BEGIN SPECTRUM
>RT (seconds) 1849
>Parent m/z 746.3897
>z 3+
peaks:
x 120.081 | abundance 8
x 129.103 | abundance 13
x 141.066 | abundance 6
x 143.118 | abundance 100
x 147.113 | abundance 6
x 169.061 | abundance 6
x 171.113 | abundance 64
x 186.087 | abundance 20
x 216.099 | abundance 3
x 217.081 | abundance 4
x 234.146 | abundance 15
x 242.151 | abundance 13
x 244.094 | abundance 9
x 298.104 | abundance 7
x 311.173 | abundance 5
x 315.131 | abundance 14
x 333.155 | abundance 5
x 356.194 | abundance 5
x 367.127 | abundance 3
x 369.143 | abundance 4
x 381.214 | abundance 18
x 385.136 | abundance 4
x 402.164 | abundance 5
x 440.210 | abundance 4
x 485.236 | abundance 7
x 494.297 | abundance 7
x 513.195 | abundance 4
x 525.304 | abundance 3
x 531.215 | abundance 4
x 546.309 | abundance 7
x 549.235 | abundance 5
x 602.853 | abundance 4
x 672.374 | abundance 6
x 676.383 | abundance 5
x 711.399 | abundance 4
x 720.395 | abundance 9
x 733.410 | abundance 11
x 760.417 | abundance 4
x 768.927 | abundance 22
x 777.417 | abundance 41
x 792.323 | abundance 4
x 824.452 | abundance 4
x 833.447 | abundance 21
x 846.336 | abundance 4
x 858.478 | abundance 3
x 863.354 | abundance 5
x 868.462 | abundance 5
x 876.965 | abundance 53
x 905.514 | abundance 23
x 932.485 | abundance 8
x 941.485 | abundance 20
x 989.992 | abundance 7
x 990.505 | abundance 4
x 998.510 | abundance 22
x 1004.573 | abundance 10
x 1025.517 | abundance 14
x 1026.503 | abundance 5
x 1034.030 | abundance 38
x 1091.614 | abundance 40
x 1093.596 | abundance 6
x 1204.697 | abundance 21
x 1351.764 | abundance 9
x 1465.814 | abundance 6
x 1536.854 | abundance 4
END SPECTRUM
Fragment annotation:
y1: 147.113
y2: 234.146
y3: 381.214
y4: 494.297
y6: 720.395
y7: 777.417
y8: 905.514
y9: 1004.573
y10: 1091.614
y10++: 546.309
y11: 1204.697
y11++: 602.853
y12: 1351.764
y12++: 676.383
y13: 1465.814
y13++: 733.410
y14: 1536.854
y14++: 768.927
y15++: 833.447
y16++: 876.965
y17++: 941.485
y18++: 998.510
y19++: 1034.030
b2: 171.113
b3: 242.151
b4: 356.194
b5: 485.236
y1-H2O: 129.103
y14-NH3++: 760.417
y17-H2O++: 932.485
y18-NH3++: 989.992
y19-NH3++: 1025.517
a2: 143.118
int AN: 186.087
int NE-CO: 216.099
int ES: 217.081
int NE: 244.094
int ANE: 315.131
int ANF: 333.155
int ANES: 402.164
immonium F: 120.081
Peptide call: AVANESEANFISVKGPEIFSK [99%]
Mods: none | Elemental formula: C100H157N25O33 | Calculated monoisotopic mass: 2236.1376 Da | Mass error: +4.3 ppm | Matched intensity: 87% | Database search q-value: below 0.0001 | Species: Methanococcus maripaludis

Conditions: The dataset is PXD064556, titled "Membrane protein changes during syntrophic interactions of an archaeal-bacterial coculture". Species in the dataset: Nitratidesulfovibrio vulgaris str. Hildenborough and Methanococcus maripaludis S2. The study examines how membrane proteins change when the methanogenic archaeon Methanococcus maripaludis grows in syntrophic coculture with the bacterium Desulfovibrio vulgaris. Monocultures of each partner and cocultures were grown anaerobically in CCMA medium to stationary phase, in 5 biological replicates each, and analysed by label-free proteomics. Conditions of this sample: treatment: monoculture; material: whole cells; medium: CCMA medium, anaerobic, 37 °C; time: stationary phase. Proteins were digested with trypsin. Recorded with HCD fragmentation (instrument: Orbitrap Exploris 480).